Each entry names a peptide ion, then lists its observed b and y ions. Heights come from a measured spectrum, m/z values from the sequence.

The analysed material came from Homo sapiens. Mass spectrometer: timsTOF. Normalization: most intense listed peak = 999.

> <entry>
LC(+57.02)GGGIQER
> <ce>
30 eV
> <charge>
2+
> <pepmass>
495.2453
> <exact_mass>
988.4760
Ion m/z,I(rel),Annotation
432.220,416,y3
545.304,237,y4
602.326,64,y5
659.347,329,y6
716.369,999,y7
876.399,329,y8
END

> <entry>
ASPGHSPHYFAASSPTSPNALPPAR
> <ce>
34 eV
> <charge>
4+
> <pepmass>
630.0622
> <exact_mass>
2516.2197
Ion m/z,I(rel),Annotation
343.209,668,y3
440.262,999,y4
541.246,668,b10²⁺
553.346,864,y5
576.765,608,b11²⁺
604.325,98,y12²⁺
612.283,841,b12²⁺
624.383,954,y6
683.360,699,y14²⁺
738.426,443,y7
792.412,360,y16²⁺
835.478,278,y8
841.882,390,b17²⁺
922.510,533,y9
934.417,270,b9
947.429,796,b19²⁺
1120.611,541,y11
1223.559,623,b12
END

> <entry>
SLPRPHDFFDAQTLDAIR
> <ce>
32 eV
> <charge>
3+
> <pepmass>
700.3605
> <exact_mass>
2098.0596
Ion m/z,I(rel),Annotation
359.240,699,y3
402.212,369,b7²⁺
587.351,446,y5
606.793,353,b10²⁺
642.312,999,b11²⁺
688.399,638,y6
803.416,484,b7
816.457,323,y7
950.484,361,b8
1002.521,261,y9
1149.590,300,y10
END

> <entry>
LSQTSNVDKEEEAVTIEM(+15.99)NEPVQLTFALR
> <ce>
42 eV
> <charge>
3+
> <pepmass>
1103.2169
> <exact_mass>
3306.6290
Ion m/z,I(rel),Annotation
329.182,490,b3
430.230,662,b4
487.251,433,b9²⁺
506.309,363,y4
522.814,426,y9²⁺
587.335,477,y10²⁺
607.356,999,y5
680.815,516,b12²⁺
716.334,395,b13²⁺
720.440,617,y6
730.373,331,b7
765.868,744,b14²⁺
782.395,872,y13²⁺
816.392,509,b15²⁺
848.499,477,y7
889.461,363,y15²⁺
937.455,471,b17²⁺
974.514,719,y17²⁺
1010.973,541,b18²⁺
1044.620,223,y9
1067.994,407,b19²⁺
1102.537,528,b10
1103.557,528,y19²⁺
1132.515,305,b20²⁺
1173.663,95,y10
1231.580,395,b11
1287.706,547,y11
1360.623,331,b12
1431.660,216,b13
1530.728,115,b14
END

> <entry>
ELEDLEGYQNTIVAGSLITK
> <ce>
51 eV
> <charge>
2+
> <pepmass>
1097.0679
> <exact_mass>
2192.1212
Ion m/z,I(rel),Annotation
361.245,977,y3
474.329,744,y4
600.288,921,b5
618.382,888,y6
689.419,655,y7
788.488,777,y8
901.572,999,y9
1116.662,555,y11
1191.516,133,b10
1244.721,344,y12
1407.784,411,y13
1464.806,433,y14
END

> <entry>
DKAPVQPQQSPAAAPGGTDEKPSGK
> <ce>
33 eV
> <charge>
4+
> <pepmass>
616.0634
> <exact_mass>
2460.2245
Ion m/z,I(rel),Annotation
315.166,619,b3
380.695,690,y7²⁺
388.219,428,y4
412.219,983,b4
431.219,999,y8²⁺
488.241,484,y10²⁺
511.287,602,b5
516.314,285,y5
536.767,301,y11²⁺
639.346,714,b6
645.357,658,y6
691.849,491,y15²⁺
735.365,761,y16²⁺
760.384,151,y7
861.431,198,y8
864.457,87,b8
918.453,412,y9
975.474,706,y10
1072.527,174,y11
1143.564,341,y12
1214.601,436,y13
END

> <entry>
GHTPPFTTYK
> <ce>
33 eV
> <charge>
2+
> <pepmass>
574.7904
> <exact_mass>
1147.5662
Ion m/z,I(rel),Annotation
195.088,799,b2
296.135,999,b3
393.188,856,b4
411.224,999,y3
659.340,999,y5
756.393,614,y6
839.405,856,b8
853.445,970,y7
954.493,514,y8
1002.468,757,b9
END

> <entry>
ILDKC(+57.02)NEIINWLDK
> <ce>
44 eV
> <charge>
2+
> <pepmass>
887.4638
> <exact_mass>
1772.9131
Ion m/z,I(rel),Annotation
227.175,413,b2
262.140,305,y2
342.202,69,b3
375.224,378,y3
470.297,494,b4
561.303,999,y4
630.328,486,b5
675.346,922,y5
744.371,189,b6
788.430,926,y6
873.413,463,b7
901.514,420,y7
986.498,559,b8
1030.557,428,y8
1099.582,428,b9
1144.600,220,y9
1213.625,96,b10
1304.630,370,y10
1399.704,204,b11
1432.725,478,y11
1512.788,150,b12
1547.752,108,y12
END

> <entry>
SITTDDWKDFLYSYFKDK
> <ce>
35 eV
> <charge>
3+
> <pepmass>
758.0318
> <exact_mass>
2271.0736
Ion m/z,I(rel),Annotation
390.235,551,y3
475.735,815,y7²⁺
532.277,392,y8²⁺
605.275,599,b10²⁺
661.817,999,b11²⁺
787.398,176,y6
820.411,256,y12²⁺
935.438,663,y14²⁺
950.462,408,y7
985.962,559,y15²⁺
1036.486,616,y16²⁺
1062.474,272,b9
1063.546,176,y8
1322.626,72,b11
END

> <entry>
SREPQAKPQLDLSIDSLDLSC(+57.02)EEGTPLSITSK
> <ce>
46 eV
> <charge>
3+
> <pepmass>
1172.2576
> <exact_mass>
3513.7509
Ion m/z,I(rel),Annotation
625.828,765,b11²⁺
782.428,999,b14²⁺
797.426,504,b7
839.942,684,b15²⁺
846.493,432,y8
1054.055,837,b19²⁺
1321.630,387,y12
END